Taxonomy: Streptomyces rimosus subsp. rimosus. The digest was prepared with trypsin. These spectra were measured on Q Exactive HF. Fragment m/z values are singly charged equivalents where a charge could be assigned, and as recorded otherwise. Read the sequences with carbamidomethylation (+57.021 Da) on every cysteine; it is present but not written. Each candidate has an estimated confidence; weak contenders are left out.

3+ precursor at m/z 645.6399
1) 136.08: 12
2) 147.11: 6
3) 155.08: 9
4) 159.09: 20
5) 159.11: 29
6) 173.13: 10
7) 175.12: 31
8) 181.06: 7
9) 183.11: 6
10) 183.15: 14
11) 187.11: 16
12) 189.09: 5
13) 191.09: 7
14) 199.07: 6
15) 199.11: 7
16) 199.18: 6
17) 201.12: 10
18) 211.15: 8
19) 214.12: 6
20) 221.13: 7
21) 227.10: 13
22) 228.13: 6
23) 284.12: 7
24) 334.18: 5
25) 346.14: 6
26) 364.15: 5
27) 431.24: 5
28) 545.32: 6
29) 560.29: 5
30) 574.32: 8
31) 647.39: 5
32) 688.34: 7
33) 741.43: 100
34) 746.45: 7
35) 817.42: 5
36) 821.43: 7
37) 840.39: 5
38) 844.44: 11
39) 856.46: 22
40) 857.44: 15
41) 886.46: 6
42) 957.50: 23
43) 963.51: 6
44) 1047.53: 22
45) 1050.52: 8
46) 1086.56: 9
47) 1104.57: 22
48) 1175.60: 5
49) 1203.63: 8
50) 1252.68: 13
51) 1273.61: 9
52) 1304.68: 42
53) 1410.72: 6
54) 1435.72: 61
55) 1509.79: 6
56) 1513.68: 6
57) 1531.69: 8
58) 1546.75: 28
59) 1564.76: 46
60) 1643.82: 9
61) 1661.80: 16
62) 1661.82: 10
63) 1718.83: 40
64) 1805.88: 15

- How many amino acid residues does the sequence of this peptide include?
  16 residues.

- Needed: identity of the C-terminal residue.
  R, arginine.

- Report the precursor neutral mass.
  It comes to 1933.898 Da, via (m/z − 1.00728) × 3.

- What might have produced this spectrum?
  * ESGPEMTRPEFEAWLR [0.99]

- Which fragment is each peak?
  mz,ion
159.09,immonium W
175.12,y1
189.09,a2
199.07,b2-H2O
284.12,int(GPE)
545.32,y4
821.43,y6
1047.53,y8
1203.63,y9
1304.68,y10
1435.72,y11
1546.75,y12-H2O
1564.76,y12
1643.82,y13-H2O
1661.82,y13
1718.83,y14
1805.88,y15

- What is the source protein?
  ATP-grasp domain-containing protein (SRIMR7_39975, A0ABY3ZES8), residues 97 to 112.